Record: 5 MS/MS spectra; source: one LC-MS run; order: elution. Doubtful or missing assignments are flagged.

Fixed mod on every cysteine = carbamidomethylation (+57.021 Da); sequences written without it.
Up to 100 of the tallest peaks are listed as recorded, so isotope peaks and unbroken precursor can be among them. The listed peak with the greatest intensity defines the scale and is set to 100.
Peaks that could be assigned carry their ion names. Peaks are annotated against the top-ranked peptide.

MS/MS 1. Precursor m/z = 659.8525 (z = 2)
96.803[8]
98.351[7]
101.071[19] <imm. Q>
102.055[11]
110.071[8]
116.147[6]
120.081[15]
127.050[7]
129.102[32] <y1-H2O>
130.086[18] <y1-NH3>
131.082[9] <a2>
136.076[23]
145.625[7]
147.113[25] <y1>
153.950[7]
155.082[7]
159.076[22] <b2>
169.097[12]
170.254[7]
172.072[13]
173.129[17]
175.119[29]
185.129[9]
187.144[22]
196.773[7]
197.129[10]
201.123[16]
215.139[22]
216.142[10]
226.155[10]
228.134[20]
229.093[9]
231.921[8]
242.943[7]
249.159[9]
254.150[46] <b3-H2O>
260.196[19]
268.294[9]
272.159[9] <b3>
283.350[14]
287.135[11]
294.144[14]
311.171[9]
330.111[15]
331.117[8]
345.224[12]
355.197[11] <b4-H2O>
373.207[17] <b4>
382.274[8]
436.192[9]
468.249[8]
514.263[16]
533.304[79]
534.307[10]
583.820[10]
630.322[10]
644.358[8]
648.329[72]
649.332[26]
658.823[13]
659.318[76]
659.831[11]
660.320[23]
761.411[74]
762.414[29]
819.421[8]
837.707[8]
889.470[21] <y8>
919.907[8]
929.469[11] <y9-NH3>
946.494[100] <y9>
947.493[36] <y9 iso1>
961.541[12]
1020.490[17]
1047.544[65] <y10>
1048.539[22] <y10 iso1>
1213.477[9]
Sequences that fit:
* ASLTGLLSPQM(ox)GK (prob. 50%)
Observed mass: 1317.690 Da

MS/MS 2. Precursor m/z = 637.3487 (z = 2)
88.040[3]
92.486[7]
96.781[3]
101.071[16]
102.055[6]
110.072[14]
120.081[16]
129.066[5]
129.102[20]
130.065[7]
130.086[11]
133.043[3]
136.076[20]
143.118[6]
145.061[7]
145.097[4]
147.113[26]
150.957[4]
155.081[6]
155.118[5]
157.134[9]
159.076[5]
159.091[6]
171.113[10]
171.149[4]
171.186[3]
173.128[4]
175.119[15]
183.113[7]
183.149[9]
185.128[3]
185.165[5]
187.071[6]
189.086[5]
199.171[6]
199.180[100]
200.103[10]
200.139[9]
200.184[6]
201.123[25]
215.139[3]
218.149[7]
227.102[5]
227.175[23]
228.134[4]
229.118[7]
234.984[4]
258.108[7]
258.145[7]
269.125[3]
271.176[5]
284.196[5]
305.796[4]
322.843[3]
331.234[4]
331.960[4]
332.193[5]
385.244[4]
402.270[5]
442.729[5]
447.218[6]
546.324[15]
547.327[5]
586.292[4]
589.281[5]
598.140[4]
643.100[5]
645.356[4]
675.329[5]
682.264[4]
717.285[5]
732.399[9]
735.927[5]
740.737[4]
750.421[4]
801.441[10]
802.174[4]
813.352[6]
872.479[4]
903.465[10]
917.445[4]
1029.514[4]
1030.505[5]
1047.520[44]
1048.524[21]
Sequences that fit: no peptide assigned
Observed mass: 1272.683 Da

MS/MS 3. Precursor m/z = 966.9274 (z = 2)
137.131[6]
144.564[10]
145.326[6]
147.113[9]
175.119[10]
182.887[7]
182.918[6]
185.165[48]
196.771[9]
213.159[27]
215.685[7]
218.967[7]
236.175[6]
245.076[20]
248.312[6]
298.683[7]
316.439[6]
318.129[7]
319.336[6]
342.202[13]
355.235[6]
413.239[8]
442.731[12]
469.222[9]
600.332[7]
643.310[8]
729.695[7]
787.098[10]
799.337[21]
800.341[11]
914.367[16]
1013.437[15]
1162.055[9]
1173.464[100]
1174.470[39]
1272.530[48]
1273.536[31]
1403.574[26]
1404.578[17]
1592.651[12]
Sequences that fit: no peptide assigned
Observed mass: 1931.840 Da

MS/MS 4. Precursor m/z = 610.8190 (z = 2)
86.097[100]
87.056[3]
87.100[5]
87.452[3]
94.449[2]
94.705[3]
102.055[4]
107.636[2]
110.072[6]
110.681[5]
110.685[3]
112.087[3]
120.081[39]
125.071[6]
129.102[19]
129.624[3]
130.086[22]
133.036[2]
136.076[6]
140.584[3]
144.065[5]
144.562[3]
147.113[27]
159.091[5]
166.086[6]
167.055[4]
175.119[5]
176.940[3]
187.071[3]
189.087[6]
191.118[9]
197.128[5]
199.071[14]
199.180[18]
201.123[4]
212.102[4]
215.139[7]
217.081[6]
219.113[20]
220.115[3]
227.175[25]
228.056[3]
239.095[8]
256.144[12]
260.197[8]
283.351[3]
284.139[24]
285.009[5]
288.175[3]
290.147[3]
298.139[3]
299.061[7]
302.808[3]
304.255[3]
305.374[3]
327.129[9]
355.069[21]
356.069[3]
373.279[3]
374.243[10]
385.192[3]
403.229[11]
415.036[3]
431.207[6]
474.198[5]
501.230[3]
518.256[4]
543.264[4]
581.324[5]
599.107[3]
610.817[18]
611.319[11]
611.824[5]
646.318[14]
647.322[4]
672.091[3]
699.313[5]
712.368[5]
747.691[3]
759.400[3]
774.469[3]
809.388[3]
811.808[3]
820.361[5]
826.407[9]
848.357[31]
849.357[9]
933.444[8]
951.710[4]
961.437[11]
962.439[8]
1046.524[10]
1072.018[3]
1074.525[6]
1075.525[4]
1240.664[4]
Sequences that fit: unidentified
Observed mass: 1219.623 Da

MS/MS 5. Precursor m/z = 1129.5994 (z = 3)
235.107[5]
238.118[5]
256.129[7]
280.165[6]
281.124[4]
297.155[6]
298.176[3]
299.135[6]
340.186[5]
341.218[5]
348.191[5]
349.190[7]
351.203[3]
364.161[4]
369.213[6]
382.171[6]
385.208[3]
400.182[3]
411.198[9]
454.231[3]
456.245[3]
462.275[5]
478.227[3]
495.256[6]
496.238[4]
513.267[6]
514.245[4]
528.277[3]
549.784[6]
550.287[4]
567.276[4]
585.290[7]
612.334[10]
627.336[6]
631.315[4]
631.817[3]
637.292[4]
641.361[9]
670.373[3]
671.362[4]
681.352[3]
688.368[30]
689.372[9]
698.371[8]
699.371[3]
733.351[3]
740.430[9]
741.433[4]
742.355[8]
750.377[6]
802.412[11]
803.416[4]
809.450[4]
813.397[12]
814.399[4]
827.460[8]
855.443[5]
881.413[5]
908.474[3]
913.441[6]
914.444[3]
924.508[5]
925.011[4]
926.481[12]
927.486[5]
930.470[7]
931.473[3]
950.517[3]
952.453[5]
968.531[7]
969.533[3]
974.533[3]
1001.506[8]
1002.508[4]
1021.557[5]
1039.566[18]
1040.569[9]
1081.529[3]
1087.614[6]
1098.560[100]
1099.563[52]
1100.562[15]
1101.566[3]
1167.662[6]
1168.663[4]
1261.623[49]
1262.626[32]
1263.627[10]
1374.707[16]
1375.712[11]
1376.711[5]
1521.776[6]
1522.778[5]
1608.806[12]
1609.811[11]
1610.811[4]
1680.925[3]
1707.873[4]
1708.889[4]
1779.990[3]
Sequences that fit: unidentified
Observed mass: 3385.776 Da

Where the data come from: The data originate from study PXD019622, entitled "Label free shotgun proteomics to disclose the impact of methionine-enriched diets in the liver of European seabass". Organism: Dicentrarchus labrax. Recorded for this sample: material: liver; time: 85 days of feeding. Protein digestion was performed with trypsin. The instrument used was Q Exactive.